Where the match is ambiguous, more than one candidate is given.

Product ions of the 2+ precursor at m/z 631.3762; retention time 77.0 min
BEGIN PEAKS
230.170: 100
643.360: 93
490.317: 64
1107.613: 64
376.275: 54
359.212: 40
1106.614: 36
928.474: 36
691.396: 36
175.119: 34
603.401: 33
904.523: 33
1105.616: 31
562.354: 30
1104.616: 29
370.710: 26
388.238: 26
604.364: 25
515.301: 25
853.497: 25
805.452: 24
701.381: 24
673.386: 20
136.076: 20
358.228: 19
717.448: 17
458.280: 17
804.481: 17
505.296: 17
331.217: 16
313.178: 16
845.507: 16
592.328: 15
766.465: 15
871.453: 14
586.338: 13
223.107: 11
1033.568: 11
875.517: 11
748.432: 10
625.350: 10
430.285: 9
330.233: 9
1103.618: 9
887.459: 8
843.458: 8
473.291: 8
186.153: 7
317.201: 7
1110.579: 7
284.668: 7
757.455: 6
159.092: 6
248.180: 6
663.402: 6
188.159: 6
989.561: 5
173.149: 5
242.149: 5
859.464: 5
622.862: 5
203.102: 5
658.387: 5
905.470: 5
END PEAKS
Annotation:
175.119 → y1
658.387 → y5
757.455 → y6
904.523 → y7
358.228 → b1
505.296 → b2
604.364 → b3
717.448 → b4
845.507 → b5
330.233 → a1
622.862 → precursor-NH3++
230.170 → intact tag
Call: [TMT6plex]-QFVLQLER
Confidence in the match: very likely
Formula: C55[13C]4H97N14[15N]O15; Theoretical neutral mass: 1260.7393 Da; Error: -1.2 ppm; Explained intensity: 22%; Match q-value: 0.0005; Residues the ladder does not order: L6-E7

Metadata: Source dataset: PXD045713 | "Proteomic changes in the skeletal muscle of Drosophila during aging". Material from Drosophila melanogaster was analysed. The sample: run type: fraction series; strain: w1118; material: thorax (skeletal muscle), male; mixed conditions: age 1 week and 8 weeks; fraction: 2. Proteins were proteolysed with trypsin. Instrument and fragmentation method: Orbitrap Fusion, HCD.